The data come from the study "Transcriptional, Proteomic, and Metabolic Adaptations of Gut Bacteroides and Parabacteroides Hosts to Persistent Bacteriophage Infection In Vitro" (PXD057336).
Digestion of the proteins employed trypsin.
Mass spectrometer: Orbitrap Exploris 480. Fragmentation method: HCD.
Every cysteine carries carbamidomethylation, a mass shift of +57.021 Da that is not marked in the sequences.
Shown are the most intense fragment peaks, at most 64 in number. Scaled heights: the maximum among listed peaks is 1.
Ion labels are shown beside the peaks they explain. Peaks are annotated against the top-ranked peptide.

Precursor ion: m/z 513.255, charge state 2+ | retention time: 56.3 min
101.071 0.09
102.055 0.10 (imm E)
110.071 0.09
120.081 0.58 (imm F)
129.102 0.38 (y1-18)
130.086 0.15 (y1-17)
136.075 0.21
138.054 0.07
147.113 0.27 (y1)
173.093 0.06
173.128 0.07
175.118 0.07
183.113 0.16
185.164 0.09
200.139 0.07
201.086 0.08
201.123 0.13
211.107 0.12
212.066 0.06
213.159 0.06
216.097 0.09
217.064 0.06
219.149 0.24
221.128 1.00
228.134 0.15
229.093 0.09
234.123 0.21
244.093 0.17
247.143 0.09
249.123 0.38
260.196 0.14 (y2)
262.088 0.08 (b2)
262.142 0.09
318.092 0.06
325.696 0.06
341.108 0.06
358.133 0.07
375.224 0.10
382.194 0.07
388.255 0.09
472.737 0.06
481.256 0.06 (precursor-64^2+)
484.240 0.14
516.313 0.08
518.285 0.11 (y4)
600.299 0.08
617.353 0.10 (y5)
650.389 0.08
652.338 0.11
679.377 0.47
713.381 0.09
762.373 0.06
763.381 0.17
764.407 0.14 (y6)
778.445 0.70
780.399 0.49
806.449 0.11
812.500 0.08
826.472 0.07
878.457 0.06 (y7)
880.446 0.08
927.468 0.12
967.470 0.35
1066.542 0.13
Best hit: M[Oxidation]NFVEELK (0.90)
Modified residues: oxidation on M1
Elemental formula: C45H72N10O15S
Bonds covered: 6 of 7
Source protein: Tyrosine--tRNA ligase (tyrS, A0A414KYQ1)
Neutral mass: 1024.495 Da
Order not fixed by the main ion series: none
Likely also present: LNNEVSDDFKLDK/3 at m/z 512.92, with b2 at 228.134; y2 at 262.142; y3 at 375.224; y5 at 650.389; y7 at 880.446; y8 at 967.470; y9 at 1066.542